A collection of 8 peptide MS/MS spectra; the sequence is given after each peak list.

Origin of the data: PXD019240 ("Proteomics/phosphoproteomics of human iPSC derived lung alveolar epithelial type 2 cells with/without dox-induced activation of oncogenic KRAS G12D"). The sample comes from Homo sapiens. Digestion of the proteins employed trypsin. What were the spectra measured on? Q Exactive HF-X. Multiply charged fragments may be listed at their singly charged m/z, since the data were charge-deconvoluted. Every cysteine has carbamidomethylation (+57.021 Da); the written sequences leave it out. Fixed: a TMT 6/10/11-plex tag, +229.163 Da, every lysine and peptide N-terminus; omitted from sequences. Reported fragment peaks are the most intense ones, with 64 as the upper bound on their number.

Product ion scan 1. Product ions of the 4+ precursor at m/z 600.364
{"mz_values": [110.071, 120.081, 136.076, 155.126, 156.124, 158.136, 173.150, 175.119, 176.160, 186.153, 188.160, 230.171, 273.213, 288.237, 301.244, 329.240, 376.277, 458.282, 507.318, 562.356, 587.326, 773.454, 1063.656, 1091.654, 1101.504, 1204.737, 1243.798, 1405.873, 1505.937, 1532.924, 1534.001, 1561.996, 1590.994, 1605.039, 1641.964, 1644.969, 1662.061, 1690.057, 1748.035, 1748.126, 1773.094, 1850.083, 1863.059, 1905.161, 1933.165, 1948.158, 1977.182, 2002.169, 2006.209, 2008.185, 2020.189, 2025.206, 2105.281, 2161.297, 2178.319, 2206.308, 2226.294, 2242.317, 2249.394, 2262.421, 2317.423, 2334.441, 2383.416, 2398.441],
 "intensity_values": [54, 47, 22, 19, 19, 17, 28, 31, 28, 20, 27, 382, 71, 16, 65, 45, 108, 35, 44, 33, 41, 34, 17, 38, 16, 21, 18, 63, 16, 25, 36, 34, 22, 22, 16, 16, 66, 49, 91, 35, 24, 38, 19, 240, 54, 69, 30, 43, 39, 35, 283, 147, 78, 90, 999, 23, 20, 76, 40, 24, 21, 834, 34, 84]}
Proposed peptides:
1) VEEFKLKQM(+15.99)WK: 90%
Elemental formula: C101[13C]16H188N20[15N]4O26S
Protein: Isocitrate dehydrogenase [NADP] cytoplasmic (IDH1, O75874)
Residues whose order the peaks leave open: F4-K5
Explained peaks: 120.081 is imm(F); 230.171 is tag ion; 301.244 is a1; 329.240 is b1; 376.277 is y1; 458.282 is b2; 562.356 is y2; 587.326 is b3; 773.454 is y4-CH4SO; 1063.656 is a5; 1091.654 is b5; 1204.737 is b6; 1243.798 is y6-CH4SO; 1534.001 is a7; 1561.996 is b7; 1662.061 is a8; 1690.057 is b8; 1748.126 is y8-CH4SO; 1773.094 is b9-CH4SO; 2006.209 is y10-CH4SO; 2398.441 is precursor

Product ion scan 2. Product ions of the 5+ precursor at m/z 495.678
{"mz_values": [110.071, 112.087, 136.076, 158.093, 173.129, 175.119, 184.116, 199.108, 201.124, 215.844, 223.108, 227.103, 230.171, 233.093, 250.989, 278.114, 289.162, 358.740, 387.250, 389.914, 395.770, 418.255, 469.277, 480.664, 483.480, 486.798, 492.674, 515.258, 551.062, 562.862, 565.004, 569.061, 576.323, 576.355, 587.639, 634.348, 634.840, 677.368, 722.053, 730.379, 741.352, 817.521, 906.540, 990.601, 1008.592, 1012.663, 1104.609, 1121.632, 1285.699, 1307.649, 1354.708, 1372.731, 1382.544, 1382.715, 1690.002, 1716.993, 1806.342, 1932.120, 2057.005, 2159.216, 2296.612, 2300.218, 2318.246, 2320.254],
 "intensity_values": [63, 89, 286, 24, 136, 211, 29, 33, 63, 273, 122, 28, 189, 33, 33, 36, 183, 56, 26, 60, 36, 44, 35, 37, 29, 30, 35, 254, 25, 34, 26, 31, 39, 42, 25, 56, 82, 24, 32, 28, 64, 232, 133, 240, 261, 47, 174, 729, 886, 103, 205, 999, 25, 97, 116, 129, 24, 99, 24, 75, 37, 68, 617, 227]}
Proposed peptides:
1) EKTPPRPQGQRPEPENR: 90%
Elemental formula: C100[13C]8H178N32[15N]2O32
Protein: E3 ubiquitin-protein ligase RNF185 (RNF185, Q96GF1)
Residues whose order the peaks leave open: E1-K2, P4-R6, P7-R11, P12-E13, P14-E15
Explained peaks: 112.087 is imm(R-NH3); 158.093 is y1-NH3; 175.119 is y1; 230.171 is tag ion; 289.162 is y2; 358.740 is b2 2+; 389.914 is b6 3+; 515.258 is y4; 741.352 is y6; 817.521 is b3; 1307.649 is y11; 1716.993 is b11-NH3

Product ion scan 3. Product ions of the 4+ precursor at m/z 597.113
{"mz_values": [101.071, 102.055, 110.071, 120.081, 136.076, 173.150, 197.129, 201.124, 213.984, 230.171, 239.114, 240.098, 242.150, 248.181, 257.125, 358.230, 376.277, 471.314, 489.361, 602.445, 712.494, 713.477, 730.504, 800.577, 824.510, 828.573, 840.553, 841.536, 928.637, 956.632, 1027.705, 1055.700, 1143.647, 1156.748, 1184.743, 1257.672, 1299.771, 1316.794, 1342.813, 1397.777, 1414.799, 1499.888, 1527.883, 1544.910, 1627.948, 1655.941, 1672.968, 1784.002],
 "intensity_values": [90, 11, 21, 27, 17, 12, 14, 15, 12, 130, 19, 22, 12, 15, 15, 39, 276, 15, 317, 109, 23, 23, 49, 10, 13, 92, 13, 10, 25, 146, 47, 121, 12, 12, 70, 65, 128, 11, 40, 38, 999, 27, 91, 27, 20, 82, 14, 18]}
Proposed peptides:
1) QIKQVEDDIQQLLK: 99%
Elemental formula: C98[13C]12H188N23[15N]3O31
Protein: 26S proteasome regulatory subunit 7 (PSMC2, P35998)
Residues whose order the peaks leave open: none
Explained peaks: 101.071 is imm(Q); 102.055 is imm(E); 230.171 is tag ion; 242.150 is internal-IQ; 257.125 is internal-QQ; 358.230 is b1; 376.277 is y1; 471.314 is b2; 489.361 is y2; 602.445 is y3; 712.494 is y4-H2O; 713.477 is y4-NH3; 730.504 is y4; 800.577 is a3; 828.573 is b3; 841.536 is y5-NH3; 928.637 is a4; 956.632 is b4; 1027.705 is a5; 1055.700 is b5; 1156.748 is a6; 1184.743 is b6; 1299.771 is b7; 1397.777 is b8-NH3; 1414.799 is b8; 1499.888 is a9; 1527.883 is b9; 1627.948 is a10; 1655.941 is b10; 1784.002 is b11

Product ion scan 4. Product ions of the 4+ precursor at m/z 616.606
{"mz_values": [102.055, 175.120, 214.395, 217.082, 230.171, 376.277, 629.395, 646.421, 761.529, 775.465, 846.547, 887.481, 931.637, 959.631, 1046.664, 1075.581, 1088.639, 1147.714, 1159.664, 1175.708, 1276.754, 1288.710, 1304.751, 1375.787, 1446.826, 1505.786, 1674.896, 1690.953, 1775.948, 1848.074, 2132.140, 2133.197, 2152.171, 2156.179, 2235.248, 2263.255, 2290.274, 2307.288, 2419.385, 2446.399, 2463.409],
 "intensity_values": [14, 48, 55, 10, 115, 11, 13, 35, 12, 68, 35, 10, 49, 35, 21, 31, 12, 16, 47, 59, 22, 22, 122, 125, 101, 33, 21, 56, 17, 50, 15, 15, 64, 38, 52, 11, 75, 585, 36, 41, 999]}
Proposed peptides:
1) TKTGISEEAAIEENKR: 99%
Elemental formula: C97[13C]12H186N25[15N]3O35
Protein: Telomere-associated protein RIF1 (RIF1, Q5UIP0)
Residues whose order the peaks leave open: I11-E12, N14-K15
Explained peaks: 102.055 is imm(E); 175.120 is y1; 230.171 is tag ion; 629.395 is y3-NH3; 646.421 is y3; 761.529 is a3; 775.465 is y4; 846.547 is b4; 887.481 is y5-NH3; 931.637 is a5; 959.631 is b5; 1046.664 is b6; 1088.639 is y7; 1147.714 is a7; 1159.664 is y8; 1175.708 is b7; 1276.754 is a8; 1288.710 is y9; 1304.751 is b8; 1375.787 is b9; 1446.826 is b10; 1674.896 is y13; 1775.948 is y14; 2133.197 is y15; 2463.409 is precursor

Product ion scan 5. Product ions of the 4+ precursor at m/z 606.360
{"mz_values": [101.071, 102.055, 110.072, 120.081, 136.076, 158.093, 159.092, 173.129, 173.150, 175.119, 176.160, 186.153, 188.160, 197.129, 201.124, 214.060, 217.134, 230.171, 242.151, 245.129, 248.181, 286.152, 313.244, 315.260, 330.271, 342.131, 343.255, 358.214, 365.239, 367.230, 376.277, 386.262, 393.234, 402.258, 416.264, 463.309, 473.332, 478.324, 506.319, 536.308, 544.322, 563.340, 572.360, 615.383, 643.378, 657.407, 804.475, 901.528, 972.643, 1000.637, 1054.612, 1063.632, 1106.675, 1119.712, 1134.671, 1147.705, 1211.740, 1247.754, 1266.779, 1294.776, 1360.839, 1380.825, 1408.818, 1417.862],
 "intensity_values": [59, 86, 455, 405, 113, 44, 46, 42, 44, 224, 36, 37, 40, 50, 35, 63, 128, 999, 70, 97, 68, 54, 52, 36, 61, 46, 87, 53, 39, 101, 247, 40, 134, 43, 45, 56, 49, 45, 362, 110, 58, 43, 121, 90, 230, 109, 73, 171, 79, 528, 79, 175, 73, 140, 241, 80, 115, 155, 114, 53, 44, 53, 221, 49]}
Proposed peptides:
1) YLHKFFNIPFLQLQR: 99%
Elemental formula: C113[13C]8H182N26[15N]2O24
Protein: Rab-like protein 6 (RABL6, Q3YEC7)
Residues whose order the peaks leave open: L13-Q14
Explained peaks: 101.071 is imm(Q); 110.072 is imm(H); 120.081 is imm(F); 136.076 is imm(Y); 158.093 is y1-NH3; 175.119 is y1; 217.134 is internal-PF-CO; 230.171 is tag ion; 242.151 is internal-LQ; 245.129 is internal-PF; 286.152 is y2-NH3; 358.214 is internal-IPF; 365.239 is a1; 393.234 is b1; 416.264 is y3; 478.324 is a2; 506.319 is b2; 544.322 is y4; 615.383 is a3; 643.378 is b3; 657.407 is y5; 804.475 is y6; 901.528 is y7; 972.643 is a4; 1000.637 is b4; 1119.712 is a5; 1147.705 is b5; 1266.779 is a6; 1294.776 is b6; 1380.825 is a7; 1408.818 is b7

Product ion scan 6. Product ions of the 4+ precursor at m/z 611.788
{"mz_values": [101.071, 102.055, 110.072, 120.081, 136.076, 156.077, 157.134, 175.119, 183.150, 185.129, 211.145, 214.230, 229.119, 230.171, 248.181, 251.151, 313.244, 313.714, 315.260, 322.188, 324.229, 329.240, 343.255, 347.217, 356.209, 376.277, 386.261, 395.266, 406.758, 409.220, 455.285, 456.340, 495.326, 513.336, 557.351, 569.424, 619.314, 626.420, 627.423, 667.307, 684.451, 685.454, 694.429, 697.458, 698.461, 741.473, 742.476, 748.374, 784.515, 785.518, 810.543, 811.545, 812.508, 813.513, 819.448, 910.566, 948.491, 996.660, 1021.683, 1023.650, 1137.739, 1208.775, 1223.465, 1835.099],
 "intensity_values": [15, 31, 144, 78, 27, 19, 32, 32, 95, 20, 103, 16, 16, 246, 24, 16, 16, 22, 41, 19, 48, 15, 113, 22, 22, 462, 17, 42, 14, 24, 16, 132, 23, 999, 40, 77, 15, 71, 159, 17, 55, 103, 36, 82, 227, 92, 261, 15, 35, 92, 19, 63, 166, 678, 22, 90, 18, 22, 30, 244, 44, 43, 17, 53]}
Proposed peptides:
1) VIDFDENTALDDAEEESFR: 90%
Elemental formula: C102[13C]4H159N24[15N]O41
Protein: Reticulocalbin-2 (RCN2, Q14257)
Residues whose order the peaks leave open: I2-D3, F4-D5, N7-E14
Explained peaks: 102.055 is imm(E); 120.081 is imm(F); 175.119 is y1; 230.171 is tag ion; 322.188 is y2; 329.240 is b1; 409.220 is y3; 557.351 is b3; 667.307 is y5; 819.448 is b5; 948.491 is b6

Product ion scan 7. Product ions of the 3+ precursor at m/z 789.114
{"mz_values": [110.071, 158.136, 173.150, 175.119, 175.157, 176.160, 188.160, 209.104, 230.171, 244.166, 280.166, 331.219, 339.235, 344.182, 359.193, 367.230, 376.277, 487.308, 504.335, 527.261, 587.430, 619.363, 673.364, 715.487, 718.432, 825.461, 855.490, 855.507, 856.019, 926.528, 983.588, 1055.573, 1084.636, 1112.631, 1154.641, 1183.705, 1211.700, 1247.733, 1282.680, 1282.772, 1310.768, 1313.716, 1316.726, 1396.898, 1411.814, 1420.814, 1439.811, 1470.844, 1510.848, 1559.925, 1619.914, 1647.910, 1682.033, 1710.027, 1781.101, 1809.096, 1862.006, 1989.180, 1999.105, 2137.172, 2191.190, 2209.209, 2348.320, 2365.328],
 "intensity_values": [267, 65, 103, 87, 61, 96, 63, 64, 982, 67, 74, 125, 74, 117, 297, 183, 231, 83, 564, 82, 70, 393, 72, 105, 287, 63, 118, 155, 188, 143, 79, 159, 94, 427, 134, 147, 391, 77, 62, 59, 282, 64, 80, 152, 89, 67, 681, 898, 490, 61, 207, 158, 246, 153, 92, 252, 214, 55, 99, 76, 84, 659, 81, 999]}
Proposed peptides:
1) HCVKEVVEAHVDQK: 99%
Elemental formula: C95[13C]12H176N25[15N]3O29S
Protein: Glutamine amidotransferase-like class 1 domain-containing protein 3, mitochondrial (GATD3, P0DPI2)
Residues whose order the peaks leave open: V3-K4
Explained peaks: 110.071 is imm(H); 209.104 is internal-AH; 230.171 is tag ion; 339.235 is a1; 367.230 is b1; 376.277 is y1; 487.308 is y2-NH3; 504.335 is y2; 527.261 is b2; 619.363 is y3; 718.432 is y4; 855.490 is y5; 926.528 is y6; 983.588 is b4; 1055.573 is y7; 1084.636 is a5; 1112.631 is b5; 1154.641 is y8; 1183.705 is a6; 1211.700 is b6; 1282.772 is a7; 1310.768 is b7; 1411.814 is a8; 1439.811 is b8; 1510.848 is b9; 1619.914 is a10; 1647.910 is b10; 1862.006 is b12; 1999.105 is y13; 2365.328 is precursor

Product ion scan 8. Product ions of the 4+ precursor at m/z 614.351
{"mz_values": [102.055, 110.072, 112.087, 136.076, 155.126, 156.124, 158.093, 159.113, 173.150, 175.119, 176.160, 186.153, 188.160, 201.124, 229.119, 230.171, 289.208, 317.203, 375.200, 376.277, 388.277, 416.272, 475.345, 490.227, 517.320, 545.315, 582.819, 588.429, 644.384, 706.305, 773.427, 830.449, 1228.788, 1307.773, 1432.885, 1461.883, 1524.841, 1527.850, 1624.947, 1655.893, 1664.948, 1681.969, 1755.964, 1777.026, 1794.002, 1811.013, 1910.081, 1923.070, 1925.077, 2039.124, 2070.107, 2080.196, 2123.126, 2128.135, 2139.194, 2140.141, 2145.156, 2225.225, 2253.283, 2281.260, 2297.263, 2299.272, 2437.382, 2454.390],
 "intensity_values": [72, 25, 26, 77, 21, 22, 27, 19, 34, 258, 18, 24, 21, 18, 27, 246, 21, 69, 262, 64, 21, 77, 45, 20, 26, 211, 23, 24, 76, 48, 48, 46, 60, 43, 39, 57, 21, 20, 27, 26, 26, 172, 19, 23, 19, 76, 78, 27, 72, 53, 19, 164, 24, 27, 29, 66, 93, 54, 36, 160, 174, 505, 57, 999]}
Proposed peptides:
1) SVEVEGYGSKKIDAER: 99%
Elemental formula: C99[13C]12H183N24[15N]3O34
Protein: ATP-dependent RNA helicase DHX30 (DHX30, Q7L2E3)
Residues whose order the peaks leave open: G8-I12, A14-E15
Explained peaks: 102.055 is imm(E); 112.087 is imm(R-NH3); 136.076 is imm(Y); 158.093 is y1-NH3; 175.119 is y1; 230.171 is tag ion; 289.208 is a1; 317.203 is b1; 375.200 is y3; 388.277 is a2; 416.272 is b2; 490.227 is y4; 517.320 is a3; 545.315 is b3; 644.384 is b4; 773.427 is b5; 830.449 is b6; 1461.883 is y9; 1624.947 is y10; 1664.948 is y11-NH3; 1681.969 is y11; 1811.013 is y12; 1910.081 is y13; 2039.124 is y14; 2080.196 is b13; 2454.390 is precursor